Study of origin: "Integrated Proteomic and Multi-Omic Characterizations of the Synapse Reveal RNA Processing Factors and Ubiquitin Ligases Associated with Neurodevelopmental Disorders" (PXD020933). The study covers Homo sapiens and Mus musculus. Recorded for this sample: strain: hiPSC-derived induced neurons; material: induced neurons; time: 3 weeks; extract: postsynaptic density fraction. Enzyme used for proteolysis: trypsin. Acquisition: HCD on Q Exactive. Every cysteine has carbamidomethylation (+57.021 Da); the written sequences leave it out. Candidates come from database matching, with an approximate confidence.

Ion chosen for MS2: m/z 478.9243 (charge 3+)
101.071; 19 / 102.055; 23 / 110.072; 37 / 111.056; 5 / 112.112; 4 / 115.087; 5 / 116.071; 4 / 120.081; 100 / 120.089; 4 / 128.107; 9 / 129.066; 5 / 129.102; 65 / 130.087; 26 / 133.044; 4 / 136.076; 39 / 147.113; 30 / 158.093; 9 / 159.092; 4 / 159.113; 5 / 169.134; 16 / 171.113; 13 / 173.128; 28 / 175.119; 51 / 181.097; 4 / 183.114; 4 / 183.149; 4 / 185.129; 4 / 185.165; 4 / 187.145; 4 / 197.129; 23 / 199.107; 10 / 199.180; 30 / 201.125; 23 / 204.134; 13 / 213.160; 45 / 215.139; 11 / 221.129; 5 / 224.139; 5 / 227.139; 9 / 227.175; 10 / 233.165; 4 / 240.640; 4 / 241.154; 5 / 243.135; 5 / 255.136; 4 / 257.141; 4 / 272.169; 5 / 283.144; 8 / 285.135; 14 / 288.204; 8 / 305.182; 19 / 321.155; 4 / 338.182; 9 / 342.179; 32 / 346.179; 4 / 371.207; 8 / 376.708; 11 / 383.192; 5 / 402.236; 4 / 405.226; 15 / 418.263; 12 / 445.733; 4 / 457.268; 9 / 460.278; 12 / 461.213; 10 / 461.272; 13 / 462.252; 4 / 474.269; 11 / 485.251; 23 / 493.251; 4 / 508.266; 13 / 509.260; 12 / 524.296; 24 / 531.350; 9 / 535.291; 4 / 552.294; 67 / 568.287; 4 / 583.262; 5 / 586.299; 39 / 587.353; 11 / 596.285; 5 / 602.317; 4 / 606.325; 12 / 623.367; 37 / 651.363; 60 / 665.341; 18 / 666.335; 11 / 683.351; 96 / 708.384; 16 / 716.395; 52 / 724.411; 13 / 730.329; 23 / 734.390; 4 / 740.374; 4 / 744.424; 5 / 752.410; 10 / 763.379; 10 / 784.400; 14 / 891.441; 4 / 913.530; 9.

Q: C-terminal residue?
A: R = arginine.

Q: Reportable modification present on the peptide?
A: No, none.

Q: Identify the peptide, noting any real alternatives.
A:
1. RFTFVTPTFYR - secure, 99%

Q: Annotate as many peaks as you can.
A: 120.081 -> F immonium, 136.076 -> Y immonium, 158.093 -> y1-NH3+, 175.119 -> y1+, 321.155 -> y2-NH3+, 338.182 -> y2+, 342.179 -> y5++, 346.179 -> int. PTF, 376.708 -> b6++, 405.226 -> b3+, 485.251 -> y3+, 524.296 -> a4+, 552.294 -> b4+, 568.287 -> y4-H2O+, 586.299 -> y4+, 623.367 -> a5+, 651.363 -> b5+, 665.341 -> y5-H2O+, 683.351 -> y5+, 724.411 -> a6+, 752.410 -> b6+, 784.400 -> y6+

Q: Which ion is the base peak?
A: m/z 120.081 = F immonium; the immonium ion of phenylalanine.

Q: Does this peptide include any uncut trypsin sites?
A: The number of missed sites is 1: after R1.

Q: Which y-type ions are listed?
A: y1, y2, y3, y4, y5 and y6.

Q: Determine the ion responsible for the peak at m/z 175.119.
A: The peak at m/z 175.119 is the ion y1+, which here means the last residue (R), charge 1+.